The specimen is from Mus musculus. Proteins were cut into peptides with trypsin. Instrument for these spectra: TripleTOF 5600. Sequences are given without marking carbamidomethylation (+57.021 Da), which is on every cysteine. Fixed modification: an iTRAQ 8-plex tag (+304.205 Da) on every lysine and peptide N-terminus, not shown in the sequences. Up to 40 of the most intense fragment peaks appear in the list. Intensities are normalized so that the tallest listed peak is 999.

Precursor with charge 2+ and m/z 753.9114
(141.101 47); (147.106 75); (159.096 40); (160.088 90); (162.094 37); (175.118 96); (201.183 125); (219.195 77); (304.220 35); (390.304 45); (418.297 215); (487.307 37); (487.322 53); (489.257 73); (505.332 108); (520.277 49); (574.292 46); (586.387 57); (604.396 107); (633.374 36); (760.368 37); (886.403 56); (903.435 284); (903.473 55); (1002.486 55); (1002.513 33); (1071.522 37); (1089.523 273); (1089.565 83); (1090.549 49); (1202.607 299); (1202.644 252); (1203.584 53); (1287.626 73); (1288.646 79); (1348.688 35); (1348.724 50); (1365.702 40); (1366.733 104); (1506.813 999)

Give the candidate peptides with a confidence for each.
LSVPTSEWQR (confidence 99%)

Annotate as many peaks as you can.
175.118 y1; 390.304 a1; 418.297 b1; 487.322 b2-H2O; 489.257 y3; 505.332 b2; 586.387 b3-H2O; 604.396 b3; 886.403 y7-NH3; 903.435 y7; 1002.513 y8; 1071.522 y9-H2O; 1089.523 y9; 1506.813 precursor

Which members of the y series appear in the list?
y1, y3, y7, y8 and y9.

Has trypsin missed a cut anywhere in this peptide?
Missed cleavages: none.

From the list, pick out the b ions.
b1, b2 and b3.